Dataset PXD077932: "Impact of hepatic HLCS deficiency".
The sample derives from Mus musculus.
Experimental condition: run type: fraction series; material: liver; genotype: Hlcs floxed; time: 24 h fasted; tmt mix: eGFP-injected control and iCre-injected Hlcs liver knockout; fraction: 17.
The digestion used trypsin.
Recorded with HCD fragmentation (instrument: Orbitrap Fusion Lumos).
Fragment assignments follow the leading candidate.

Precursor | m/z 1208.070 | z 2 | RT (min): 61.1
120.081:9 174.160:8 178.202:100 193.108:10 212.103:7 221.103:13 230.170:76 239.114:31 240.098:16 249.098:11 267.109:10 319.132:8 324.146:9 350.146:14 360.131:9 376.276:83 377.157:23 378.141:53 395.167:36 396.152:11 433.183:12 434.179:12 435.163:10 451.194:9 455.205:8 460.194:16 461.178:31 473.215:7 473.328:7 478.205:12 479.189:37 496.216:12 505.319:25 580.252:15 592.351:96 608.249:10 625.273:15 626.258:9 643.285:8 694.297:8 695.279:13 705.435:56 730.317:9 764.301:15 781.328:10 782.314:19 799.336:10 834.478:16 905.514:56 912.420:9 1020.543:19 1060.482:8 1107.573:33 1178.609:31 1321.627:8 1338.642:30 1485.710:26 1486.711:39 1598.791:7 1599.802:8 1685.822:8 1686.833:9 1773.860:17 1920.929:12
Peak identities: 120.081 [immonium F] | 221.103 [int HT-H2O] | 230.170 [cleaved tag] | 239.114 [int HT] | 240.098 [b2-H2O] | 249.098 [int EH-H2O] | 267.109 [int EH] | 376.276 [y1] | 377.157 [b3-H2O] | 378.141 [b3-NH3] | 395.167 [b3] | 473.215 [int HTFS] | 478.205 [b4-H2O] | 479.189 [b4-NH3] | 496.216 [b4] | 505.319 [y2] | 592.351 [y3] | 625.273 [b5-H2O] | 626.258 [b5-NH3] | 643.285 [b5] | 705.435 [y4] | 730.317 [b6] | 799.336 [b7-H2O] | 834.478 [y5] | 905.514 [y6] | 912.420 [b8-H2O] | 1020.543 [y7] | 1060.482 [b9-NH3] | 1107.573 [y8] | 1178.609 [y9] | 1321.627 [y10-NH3] | 1338.642 [y10] | 1485.710 [y11] | 1486.711 [y11 iso1] | 1598.791 [y12] | 1599.802 [y12 iso1] | 1685.822 [y13] | 1686.833 [y13 iso1]
Proposed peptide: QEHTFSSLFC[+57.0215]ASDAEISEK[+229.1629] (prob. 0.99)
Modified residues: carbamidomethylation on C10 and a TMT 6/10/11-plex tag on K19
Molecular formula: C101[13C]4H160N25[15N]O37S
Calculated mass: 2414.1263 Da
Cleavages seen: 16 of 18
Neutral mass: 2414.125 Da